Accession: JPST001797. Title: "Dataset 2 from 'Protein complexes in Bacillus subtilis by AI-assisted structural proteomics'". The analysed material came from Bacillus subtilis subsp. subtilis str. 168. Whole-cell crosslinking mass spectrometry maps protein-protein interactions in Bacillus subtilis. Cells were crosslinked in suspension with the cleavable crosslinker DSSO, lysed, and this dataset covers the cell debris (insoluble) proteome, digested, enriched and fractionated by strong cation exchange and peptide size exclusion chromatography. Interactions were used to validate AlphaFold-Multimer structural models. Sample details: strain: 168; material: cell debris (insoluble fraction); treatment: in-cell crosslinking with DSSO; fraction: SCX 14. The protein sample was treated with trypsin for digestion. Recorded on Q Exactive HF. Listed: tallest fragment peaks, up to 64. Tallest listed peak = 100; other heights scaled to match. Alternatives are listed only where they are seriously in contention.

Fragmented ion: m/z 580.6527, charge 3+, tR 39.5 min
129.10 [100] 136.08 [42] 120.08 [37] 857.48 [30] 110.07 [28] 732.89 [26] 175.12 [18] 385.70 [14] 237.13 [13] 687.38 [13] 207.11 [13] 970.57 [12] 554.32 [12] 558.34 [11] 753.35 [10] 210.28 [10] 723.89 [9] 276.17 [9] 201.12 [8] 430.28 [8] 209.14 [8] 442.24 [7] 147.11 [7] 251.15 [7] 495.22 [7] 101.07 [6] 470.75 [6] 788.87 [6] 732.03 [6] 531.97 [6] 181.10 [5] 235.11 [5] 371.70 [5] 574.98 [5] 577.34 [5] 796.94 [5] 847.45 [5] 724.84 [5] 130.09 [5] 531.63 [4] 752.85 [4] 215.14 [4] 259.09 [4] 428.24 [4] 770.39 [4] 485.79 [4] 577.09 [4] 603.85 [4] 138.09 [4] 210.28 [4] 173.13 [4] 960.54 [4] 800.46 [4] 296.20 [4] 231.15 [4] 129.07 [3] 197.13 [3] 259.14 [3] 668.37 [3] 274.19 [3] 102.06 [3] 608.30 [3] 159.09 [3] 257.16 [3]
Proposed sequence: FKEEVHLGIEQGVVR
Assignment confidence: almost certain
Calculated mass: 1738.9366 Da; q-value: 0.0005; From protein: Putative membrane protein YdgH (ydgH, P96706); Protein positions: 795-809
Fragment assignments:
101.07 → imm Q
102.06 → imm E
110.07 → imm H
120.08 → imm F
175.12 → y1
209.14 → int(VH-CO)
237.13 → int(VH)
251.15 → int(HL)
257.16 → y2-NH3
259.09 → int(EE)
259.14 → b2-NH3
274.19 → y2
276.17 → b2
385.70 → b6++
430.28 → y4
442.24 → b7++
470.75 → b8++
485.79 → y9++
495.22 → int(EEVH)
531.63 → y14+++
531.97 → y14+++ iso1
554.32 → y10++
558.34 → y5
574.98 → prec-NH3+++
603.85 → y11++
668.37 → y12++
687.38 → y6
723.89 → y13-H2O++
732.89 → y13++
770.39 → b6
796.94 → y14++
800.46 → y7
857.48 → y8
970.57 → y9